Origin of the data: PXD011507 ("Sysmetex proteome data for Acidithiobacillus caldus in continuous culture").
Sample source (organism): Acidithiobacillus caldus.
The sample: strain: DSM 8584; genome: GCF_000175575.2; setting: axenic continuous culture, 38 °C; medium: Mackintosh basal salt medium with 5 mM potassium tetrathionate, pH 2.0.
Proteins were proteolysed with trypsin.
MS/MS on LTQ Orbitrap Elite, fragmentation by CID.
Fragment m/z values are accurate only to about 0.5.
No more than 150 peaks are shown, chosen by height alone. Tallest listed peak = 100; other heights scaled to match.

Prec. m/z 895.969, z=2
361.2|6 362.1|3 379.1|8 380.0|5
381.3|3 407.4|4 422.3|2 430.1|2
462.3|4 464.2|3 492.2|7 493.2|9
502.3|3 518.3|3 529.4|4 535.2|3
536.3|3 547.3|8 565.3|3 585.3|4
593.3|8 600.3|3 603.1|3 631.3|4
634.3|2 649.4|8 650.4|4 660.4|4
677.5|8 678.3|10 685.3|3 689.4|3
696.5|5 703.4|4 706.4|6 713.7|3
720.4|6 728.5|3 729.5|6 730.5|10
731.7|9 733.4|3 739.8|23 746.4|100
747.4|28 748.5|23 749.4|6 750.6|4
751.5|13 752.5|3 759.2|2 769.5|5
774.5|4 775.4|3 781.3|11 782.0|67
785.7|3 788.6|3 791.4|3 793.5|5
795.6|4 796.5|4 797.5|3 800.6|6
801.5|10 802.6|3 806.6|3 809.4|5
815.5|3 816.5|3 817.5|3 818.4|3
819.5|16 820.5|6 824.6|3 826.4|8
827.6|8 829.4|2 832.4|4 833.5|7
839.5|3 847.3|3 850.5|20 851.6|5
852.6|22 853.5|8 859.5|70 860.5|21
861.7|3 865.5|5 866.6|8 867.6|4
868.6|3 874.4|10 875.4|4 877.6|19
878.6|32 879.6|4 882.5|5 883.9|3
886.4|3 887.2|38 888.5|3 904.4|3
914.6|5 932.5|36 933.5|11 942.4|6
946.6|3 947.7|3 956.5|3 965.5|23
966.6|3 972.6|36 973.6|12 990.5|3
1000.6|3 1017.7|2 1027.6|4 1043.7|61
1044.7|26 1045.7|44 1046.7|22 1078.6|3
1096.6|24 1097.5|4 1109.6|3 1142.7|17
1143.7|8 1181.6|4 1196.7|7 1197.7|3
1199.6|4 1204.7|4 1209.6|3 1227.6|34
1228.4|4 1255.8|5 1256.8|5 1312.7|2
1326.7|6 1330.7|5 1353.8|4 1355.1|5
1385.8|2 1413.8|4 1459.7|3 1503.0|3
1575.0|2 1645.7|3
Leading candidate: YGGEELVALLPNSTAEK
Match probability: 0.99
PTMs: none | Formula: C79H127N19O28 | Residues whose order the peaks leave open: Y1-E5, L6-V7, P11-N12, S13-K17
Interpreted peaks: 746.4 y7, 859.5 y8, 1043.7 y10, 1045.7 b10, 887.2 prec-18^2, 932.5 b9, 972.6 y9, 747.4 y7 isotope, 1044.7 y10 isotope, 748.5 b7, 1046.7 b10 isotope, 860.5 y8 isotope, 1142.7 y11 or b11, 819.5 b8, 973.6 y9 isotope, 933.5 b9 isotope, 730.5 b7-18, 801.5 b8-18, 749.4 b7 isotope, 720.4 a7, 1326.7 b13-17, 820.5 b8 isotope, 1256.8 b12, 914.6 b9-18, 1255.8 y12, 1027.6 b10-18, 802.6 b8-18 isotope, 728.5 y7-18, 536.3 b5